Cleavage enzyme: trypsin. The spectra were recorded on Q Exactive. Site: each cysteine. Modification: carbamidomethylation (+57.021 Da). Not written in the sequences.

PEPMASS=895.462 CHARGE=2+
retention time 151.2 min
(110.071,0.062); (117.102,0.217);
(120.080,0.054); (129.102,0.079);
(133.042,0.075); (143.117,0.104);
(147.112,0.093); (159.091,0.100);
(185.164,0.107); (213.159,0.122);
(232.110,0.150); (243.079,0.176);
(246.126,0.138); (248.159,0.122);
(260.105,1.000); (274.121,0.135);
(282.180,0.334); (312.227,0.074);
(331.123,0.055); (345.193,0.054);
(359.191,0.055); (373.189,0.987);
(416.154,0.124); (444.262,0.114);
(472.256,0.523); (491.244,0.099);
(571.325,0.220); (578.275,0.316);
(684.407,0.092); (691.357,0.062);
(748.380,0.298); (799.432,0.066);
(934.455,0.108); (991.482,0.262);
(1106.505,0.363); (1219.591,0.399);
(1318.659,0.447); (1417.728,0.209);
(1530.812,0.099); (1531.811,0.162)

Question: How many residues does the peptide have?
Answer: Peptide length = 16 residues.

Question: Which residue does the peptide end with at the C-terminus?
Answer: Lysine, K.

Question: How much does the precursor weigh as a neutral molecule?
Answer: The value is 1788.909 Da, the product of (m/z − 1.00728) and 2.

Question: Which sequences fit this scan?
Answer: VCLVVIDGWGISNETK (confidence 99%)

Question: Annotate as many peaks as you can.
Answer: 147.11 [y1], 248.16 [y2], 491.24 [y4], 578.28 [y5], 691.36 [y6], 748.38 [y7], 934.46 [y8], 991.48 [y9], 1106.51 [y10], 1219.59 [y11], 1318.66 [y12], 1417.73 [y13], 1530.81 [y14], 260.11 [b2], 373.19 [b3], 472.26 [b4], 571.33 [b5], 684.41 [b6], 799.43 [b7], 129.10 [y1-H2O], 359.19 [y3-H2O], 232.11 [a2], 345.19 [a3], 444.26 [a4], 185.16 [LV-CO internal], 213.16 [LV internal], 246.13 [CL-CO internal], 274.12 [CL internal], 312.23 [LVV internal], 331.12 [SNE internal], 416.15 [DGWG internal], 133.04 [immonium C(cam)], 159.09 [immonium W], 1531.81 [y14 13C]

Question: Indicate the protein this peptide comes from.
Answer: 2,3-bisphosphoglycerate-independent phosphoglycerate mutase (ipgm-1, Q4VWF8), residues 8 to 23 (other genes whose proteins hold it: 2).

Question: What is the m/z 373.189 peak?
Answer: It is b3 at m/z 373.189: the first 3 residues (VCL), charge 1+.

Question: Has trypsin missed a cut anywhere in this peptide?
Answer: Count: 0.

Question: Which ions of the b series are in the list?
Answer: b2, b3, b4, b5, b6 and b7.